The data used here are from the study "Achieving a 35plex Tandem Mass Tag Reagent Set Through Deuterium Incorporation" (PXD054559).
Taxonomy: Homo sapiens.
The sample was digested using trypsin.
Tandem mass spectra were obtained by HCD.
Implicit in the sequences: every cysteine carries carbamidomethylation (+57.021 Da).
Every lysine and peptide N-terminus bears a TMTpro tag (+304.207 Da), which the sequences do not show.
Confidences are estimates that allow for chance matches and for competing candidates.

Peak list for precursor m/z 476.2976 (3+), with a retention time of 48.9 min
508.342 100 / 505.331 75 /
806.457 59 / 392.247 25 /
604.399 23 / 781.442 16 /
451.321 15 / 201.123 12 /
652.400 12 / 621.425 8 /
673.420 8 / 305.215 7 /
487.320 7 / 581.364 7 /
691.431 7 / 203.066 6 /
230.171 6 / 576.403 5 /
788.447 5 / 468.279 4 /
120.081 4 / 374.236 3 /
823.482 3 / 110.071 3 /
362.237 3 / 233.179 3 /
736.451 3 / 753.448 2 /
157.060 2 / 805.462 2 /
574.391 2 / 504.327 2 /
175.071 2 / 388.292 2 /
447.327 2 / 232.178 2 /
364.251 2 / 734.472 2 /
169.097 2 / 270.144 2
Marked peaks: y2 (508.342), b2 (505.331), b5 (806.457), b1 (392.247), b3 (604.399), y1 (451.321), y3 (621.425), b4-H2O (673.420), intact tag (305.215), b2-H2O (487.320), b4 (691.431), internal-SD (203.066), a3 (576.403), b5-H2O (788.447), y5 (823.482), y4 (736.451), internal-SD-CO (175.071), a1 (364.251)
Proposed sequence: SLVSDIGK
How sure: 99%
PTMs: only the fixed ones
Calculated mass: 1425.8688 Da
Error: +1.5 ppm
Cleavages seen: 7 of 7
Protein's organism: Homo sapiens
Neutral mass: 1425.871 Da
Order not shown by the fragments: none